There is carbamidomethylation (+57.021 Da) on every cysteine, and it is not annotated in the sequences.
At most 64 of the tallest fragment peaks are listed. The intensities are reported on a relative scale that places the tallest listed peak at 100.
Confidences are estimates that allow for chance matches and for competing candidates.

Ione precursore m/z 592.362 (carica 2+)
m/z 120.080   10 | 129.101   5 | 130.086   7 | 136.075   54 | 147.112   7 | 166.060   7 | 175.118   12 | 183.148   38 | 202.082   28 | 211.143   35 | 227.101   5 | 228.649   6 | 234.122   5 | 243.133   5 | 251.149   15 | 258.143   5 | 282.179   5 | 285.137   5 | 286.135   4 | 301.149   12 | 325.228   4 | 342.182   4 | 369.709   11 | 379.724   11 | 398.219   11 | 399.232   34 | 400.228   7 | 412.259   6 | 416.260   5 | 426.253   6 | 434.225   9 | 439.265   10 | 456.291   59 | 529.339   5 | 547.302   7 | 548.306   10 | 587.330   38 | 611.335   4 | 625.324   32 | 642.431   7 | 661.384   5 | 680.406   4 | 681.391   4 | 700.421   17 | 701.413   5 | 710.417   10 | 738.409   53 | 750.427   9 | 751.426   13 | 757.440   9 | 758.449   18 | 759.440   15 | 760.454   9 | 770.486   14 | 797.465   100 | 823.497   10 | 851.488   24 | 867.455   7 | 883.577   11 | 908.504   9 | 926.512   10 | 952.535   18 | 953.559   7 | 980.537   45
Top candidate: SNVLQILIQR - very likely, 90%
Modified residues: none
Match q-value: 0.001
Protein match: Phosphofurin acidic cluster sorting protein 2 (pacs-1, Q95QA3)
Residues: 100-109
Precursor neutral mass: 1182.709 Da
Order not fixed by the main ion series: S1-N2, I8-Q9
Assigned peaks: 175.118 y1; 416.260 y3; 529.339 y4; 642.431 y5; 770.486 y6; 883.577 y7; 202.082 b2; 301.149 b3; 399.232 y3-NH3; 751.426 b7-NH3

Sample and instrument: Organism: Caenorhabditis elegans. Conditions of this sample: material: embryos; treatment: heat stress (26 °C); extract: GFP-Trap immunoprecipitation. For digestion, trypsin was used. Peptides were fragmented with HCD and the spectra were recorded on Orbitrap Exploris 480.